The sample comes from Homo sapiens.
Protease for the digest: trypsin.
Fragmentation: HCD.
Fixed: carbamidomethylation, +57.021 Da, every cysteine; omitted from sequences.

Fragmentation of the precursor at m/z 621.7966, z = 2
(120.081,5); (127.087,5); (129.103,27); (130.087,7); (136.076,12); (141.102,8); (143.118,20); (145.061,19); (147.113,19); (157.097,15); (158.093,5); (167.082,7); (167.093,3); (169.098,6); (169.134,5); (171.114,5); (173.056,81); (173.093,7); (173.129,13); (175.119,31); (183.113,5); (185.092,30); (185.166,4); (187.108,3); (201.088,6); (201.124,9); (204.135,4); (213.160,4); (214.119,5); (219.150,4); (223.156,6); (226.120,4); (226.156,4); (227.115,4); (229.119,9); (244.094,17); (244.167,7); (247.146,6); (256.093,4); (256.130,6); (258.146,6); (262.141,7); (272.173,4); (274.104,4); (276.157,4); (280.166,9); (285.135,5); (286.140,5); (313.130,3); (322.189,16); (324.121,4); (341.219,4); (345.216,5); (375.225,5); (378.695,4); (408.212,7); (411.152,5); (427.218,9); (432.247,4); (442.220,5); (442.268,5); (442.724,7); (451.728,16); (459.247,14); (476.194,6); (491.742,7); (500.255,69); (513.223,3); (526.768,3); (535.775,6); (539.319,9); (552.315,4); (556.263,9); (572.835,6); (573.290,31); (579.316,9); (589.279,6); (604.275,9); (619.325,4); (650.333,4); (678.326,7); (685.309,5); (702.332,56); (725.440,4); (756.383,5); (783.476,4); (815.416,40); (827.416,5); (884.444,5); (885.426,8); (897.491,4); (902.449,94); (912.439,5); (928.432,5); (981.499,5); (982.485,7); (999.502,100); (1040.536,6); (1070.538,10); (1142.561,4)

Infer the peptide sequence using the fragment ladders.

The 2+ precursor ion, m/z 621.7966, has neutral mass 1241.579 Da.

Starting from water plus a proton (19.018), the y series reads from the C-terminus:
y1 175.119: +156.101 = R
y2 322.189: +147.070 = F
y3 459.247: +137.058 = H
y4 573.290: +114.043 = N
y5 702.332: +129.042 = E
y6 815.416: +113.084 = L/I
y7 902.449: +87.033 = S
y8 999.502: +97.053 = P
y9 1070.538: +71.036 = A
Step from the last y ion to MH+: 172.05 = a gap, perhaps D + G

In the b series, reading runs from the N-terminus and begins at a proton (1.007):
b ion 173.056: +172.049 = a gap, perhaps D + G
b ion 244.094: +71.038 = A

The steps fix [172.049 Da]APSLENHFR, where a mass stands for residues that they leave open. I and L are not distinguished.

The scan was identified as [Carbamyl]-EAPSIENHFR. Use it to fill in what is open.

[Carbamyl]-E weighs 172.048, for the gap of 172.049.
The whole peptide comes to 1241.579 Da, against 1241.579 measured.

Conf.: 0.99
Fragment matches: 120.08 [immonium F], 141.10 [internal AP-CO], 145.06 [a1], 157.10 [internal PS-CO], 158.09 [y1-NH3], 167.08 [internal PS-H2O], 169.10 [internal AP], 173.06 [b1], 173.13 [internal SI-CO], 175.12 [y1], 183.11 [internal SI-H2O], 185.09 [internal PS], 201.12 [internal SI], 244.09 [b2], 256.13 [internal APS], 285.14 [internal HF], 322.19 [y2], 408.21 [y6++], 427.22 [internal PSIE], 442.22 [y3-NH3], 442.72 [y7-H2O++], 451.73 [y7++], 459.25 [y3], 491.74 [y8-NH3++], 500.26 [y8++], 526.77 [y9-H2O++], 535.78 [y9++], 556.26 [y4-NH3], 573.29 [y4], 678.33 [internal PSIENH], 685.31 [y5-NH3], 702.33 [y5], 815.42 [y6], 884.44 [y7-H2O], 885.43 [y7-NH3], 902.45 [y7], 981.50 [y8-H2O], 999.50 [y8], 1070.54 [y9]